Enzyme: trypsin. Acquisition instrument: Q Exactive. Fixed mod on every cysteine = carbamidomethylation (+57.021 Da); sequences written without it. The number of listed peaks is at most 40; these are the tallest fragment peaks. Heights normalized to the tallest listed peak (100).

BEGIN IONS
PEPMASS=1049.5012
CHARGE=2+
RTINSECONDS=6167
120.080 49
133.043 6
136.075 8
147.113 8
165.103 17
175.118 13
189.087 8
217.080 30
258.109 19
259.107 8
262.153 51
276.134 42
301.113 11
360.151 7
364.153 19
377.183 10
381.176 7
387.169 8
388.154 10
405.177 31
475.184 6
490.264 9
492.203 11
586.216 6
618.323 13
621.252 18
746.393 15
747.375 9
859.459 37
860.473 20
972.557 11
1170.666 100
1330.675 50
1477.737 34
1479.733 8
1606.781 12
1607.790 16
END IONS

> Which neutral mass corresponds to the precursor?
2096.988 Da, from (m/z − 1.00728) × 2.

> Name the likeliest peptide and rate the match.
* SEFQEFCPTILQQLDSR (confidence 99%)

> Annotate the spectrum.
m/z 120.080: imm. F
m/z 133.043: imm. C(cam)
m/z 175.118: y1
m/z 189.087: a2
m/z 217.080: b2
m/z 258.109: internal QE
m/z 262.153: y2
m/z 276.134: internal FQ
m/z 360.151: y3-NH3
m/z 364.153: b3
m/z 377.183: y3
m/z 387.169: internal EFQ-H2O
m/z 405.177: internal EFQ
m/z 475.184: b4-NH3
m/z 490.264: y4
m/z 492.203: b4
m/z 618.323: y5
m/z 621.252: b5
m/z 746.393: y6
m/z 859.459: y7
m/z 972.557: y8
m/z 1170.666: y10
m/z 1330.675: y11
m/z 1477.737: y12
m/z 1606.781: y13
m/z 1607.790: y13 iso1

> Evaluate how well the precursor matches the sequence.
Compared with the calculated m/z (1049.4991), the error amounts to +2.0 ppm.

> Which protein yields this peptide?
Metal cation symporter ZIP14 (Slc39a14, A0A8I6ABU1), residues 111 to 127.